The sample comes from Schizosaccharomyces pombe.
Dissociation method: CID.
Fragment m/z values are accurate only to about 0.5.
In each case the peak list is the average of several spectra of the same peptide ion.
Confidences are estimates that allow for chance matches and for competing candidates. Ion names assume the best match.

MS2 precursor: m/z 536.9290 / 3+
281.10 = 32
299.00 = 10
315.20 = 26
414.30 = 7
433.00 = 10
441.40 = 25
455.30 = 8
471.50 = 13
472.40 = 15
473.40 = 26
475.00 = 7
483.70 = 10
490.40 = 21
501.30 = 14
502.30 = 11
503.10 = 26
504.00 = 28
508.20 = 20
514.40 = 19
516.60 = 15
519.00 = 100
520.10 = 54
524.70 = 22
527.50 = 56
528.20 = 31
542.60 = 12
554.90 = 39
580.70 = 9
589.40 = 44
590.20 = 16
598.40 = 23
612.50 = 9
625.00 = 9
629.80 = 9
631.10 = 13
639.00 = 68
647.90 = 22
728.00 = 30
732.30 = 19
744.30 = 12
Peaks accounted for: {"y3": 315.20, "y4": 414.30, "y5": 501.30, "y7": 744.30, "y8 2+": 441.40, "b3": 299.00, "b9 2+": 490.40, "b10 2+": 554.90, "b11 2+": 598.40, "b12 2+": 647.90, "y13-H2O 3+": 455.30, "b3-H2O": 281.10, "b11-H2O 2+": 589.40, "b12-H2O 2+": 639.00}
Putative peptide: RAANEGEHNESVPAK (99%)
Formula: C65H105N23O25
Monoisotopic mass: 1607.7652 Da
Share of listed intensity explained: 37%
Protein match: Transcription regulator complex subunit bur6 (bur6, Q10315)